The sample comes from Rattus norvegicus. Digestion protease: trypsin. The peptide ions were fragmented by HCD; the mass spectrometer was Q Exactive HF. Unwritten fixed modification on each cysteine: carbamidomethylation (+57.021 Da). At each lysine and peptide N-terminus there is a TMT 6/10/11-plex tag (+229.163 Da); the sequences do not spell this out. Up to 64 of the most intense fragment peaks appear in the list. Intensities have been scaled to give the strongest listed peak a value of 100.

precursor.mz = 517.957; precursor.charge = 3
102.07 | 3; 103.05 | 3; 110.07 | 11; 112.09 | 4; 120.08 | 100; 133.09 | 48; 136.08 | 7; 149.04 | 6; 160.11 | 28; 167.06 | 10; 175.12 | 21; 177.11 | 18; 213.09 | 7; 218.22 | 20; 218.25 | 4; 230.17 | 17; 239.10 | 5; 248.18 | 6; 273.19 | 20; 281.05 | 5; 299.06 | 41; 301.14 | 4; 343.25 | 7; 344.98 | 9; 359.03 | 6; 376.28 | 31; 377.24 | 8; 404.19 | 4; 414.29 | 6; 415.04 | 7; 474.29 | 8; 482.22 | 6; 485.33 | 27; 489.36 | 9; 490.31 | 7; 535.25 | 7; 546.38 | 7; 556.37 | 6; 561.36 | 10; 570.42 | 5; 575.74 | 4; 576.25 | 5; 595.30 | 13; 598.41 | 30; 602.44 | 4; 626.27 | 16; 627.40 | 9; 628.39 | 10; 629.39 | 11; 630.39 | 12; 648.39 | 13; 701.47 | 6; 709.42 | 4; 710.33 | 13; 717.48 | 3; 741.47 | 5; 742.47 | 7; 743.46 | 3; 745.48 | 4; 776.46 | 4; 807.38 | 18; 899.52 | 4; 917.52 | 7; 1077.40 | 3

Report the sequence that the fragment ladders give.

Charge 3+ and m/z 517.957 put the neutral mass of the precursor at 1550.849 Da.

y series, C-terminal end first, starting from the mass of water plus a proton (19.018):
y1 175.12: +156.10 = R
y3 482.22: +307.10 = a gap (could be C(+57.02) + F, in either order)
y4 595.30: +113.08 = L/I
y5 710.33: +115.03 = D
y6 807.38: +97.05 = P
Taking the last y ion from MH+ leaves 744.48 = a gap, left open

b-ion ladder, read starting at the N-terminus, from a single proton (1.007):
b1 343.25: +342.24 = L/I with the terminal +229.16
b2 414.29: +71.04 = A
b3 485.33: +71.04 = A
b4 598.41: +113.08 = L/I
b5 745.48: +147.07 = F

That gives LAALFPDL<307.10>R; these steps do not settle the rest. L = Leu or Ile.

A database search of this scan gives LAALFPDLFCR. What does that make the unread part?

307.10 Da is FC(cam), whose residues add up to 307.099.
Total: 1550.848 Da calculated, 1550.849 Da from the precursor.

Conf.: confident, 99%
Fragment matches: {"y1": 175.12, "y3": 482.22, "y4": 595.30, "y5": 710.33, "y6": 807.38, "y6^2": 404.19, "b1": 343.25, "b2": 414.29, "b3": 485.33, "b4": 598.41, "b5": 745.48, "a4": 570.42, "a5": 717.48, "R-17 immonium": 112.09, "F immonium": 120.08, "cleaved tag": 230.17}